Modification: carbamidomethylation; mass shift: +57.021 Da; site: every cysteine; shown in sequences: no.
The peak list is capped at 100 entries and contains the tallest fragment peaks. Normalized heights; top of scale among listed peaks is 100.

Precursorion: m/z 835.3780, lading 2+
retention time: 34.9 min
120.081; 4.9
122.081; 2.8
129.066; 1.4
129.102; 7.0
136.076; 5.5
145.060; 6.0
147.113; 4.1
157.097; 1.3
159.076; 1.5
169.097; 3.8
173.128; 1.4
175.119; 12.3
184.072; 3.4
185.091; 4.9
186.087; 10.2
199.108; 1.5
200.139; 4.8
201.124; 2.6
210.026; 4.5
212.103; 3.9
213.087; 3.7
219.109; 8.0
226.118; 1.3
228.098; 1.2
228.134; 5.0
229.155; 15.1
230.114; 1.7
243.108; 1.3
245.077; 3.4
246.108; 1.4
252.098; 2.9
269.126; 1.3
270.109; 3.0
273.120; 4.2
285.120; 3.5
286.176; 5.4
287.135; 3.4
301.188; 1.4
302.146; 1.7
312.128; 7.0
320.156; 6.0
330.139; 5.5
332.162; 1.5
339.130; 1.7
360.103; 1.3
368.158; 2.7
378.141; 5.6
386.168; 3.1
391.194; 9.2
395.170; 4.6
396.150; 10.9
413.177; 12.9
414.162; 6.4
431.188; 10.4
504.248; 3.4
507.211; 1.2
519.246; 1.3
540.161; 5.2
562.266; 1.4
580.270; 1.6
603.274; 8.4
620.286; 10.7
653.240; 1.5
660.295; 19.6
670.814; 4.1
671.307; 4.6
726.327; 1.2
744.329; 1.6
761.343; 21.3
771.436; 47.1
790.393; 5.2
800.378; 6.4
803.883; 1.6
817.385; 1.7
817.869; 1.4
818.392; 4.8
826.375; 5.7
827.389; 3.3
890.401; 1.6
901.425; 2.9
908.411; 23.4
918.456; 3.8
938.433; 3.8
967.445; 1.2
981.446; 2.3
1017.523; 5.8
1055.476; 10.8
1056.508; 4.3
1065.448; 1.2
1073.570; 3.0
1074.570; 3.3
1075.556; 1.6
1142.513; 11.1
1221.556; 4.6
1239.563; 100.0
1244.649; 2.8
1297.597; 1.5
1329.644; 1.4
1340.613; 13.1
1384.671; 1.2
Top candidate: GSGQTPSFFTGPDTDR
How sure: very strong
PTMs: none
Formula: C71H104N20O27
Matched intensity: 58%
Cleavages seen: 11 of 15
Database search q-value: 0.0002
Observed mass: 1668.741 Da
Residues the ladder does not order: G1-S2, G3-Q4, P12-D13, T14-D15
Explained peaks: {"120.08": "immonium F", "145.06": "b2", "157.10": "int(PS-CO)", "159.08": "int(TG)", "175.12": "y1", "184.07": "b3-H2O", "185.09": "int(PS)", "186.09": "int(GQ)", "199.11": "int(TP)", "212.10": "int(QT-H2O)", "213.09": "int(PD)", "230.11": "int(QT)", "269.13": "int(GQT-H2O)", "270.11": "int(GPD)", "273.12": "y2-NH3", "287.14": "int(GQT)", "302.15": "a4", "312.13": "b4-H2O", "330.14": "b4", "332.16": "int(PSF)", "391.19": "y3", "413.18": "b5-H2O", "414.16": "b5-NH3", "431.19": "b5", "603.27": "y5", "620.29": "y11^2", "660.30": "y6", "670.81": "y12^2", "726.33": "y13-NH3^2", "744.33": "b8-H2O", "761.34": "y7", "826.38": "precursor-H2O^2", "890.40": "y8-H2O", "908.41": "y8", "1055.48": "y9", "1142.51": "y10", "1221.56": "y11-H2O", "1239.56": "y11", "1340.61": "y12"}

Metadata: Enzyme: trypsin. Precursors were fragmented using HCD.